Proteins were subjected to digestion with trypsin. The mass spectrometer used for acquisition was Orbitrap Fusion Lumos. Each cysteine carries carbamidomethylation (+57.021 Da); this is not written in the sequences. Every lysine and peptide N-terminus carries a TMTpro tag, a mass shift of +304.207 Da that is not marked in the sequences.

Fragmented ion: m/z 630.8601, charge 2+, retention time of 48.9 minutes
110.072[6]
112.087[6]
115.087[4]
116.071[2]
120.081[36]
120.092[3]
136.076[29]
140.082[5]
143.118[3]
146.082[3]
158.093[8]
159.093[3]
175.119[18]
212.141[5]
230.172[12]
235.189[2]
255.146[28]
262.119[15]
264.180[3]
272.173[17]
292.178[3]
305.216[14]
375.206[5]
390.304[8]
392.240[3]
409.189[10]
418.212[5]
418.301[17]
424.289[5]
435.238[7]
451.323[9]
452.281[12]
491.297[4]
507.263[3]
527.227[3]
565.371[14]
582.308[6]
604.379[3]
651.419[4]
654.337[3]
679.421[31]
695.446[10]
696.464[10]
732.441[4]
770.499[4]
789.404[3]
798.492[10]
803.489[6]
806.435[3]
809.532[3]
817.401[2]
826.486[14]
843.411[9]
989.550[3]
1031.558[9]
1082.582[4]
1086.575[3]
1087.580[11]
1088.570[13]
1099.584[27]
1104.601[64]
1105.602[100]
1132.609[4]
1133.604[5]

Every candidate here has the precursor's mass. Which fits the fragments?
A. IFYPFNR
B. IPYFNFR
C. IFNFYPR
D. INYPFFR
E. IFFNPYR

C fits best. Matches among the b and y ions: 5 for A, 4 for B, 10 for C, 4 for D and 7 for E.

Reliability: 99%
Labelled peaks:
m/z 112.087: imm. R-NH3
m/z 120.081: imm. F
m/z 136.076: imm. Y
m/z 158.093: y1-NH3
m/z 175.119: y1
m/z 255.146: y2-NH3
m/z 272.173: y2
m/z 305.216: cleaved tag
m/z 390.304: a1
m/z 409.189: int(FNF)
m/z 418.212: y3-NH3
m/z 418.301: b1
m/z 435.238: y3
m/z 565.371: b2
m/z 582.308: y4
m/z 651.419: a3
m/z 679.421: b3
m/z 798.492: a4
m/z 826.486: b4
m/z 843.411: y6
m/z 989.550: b5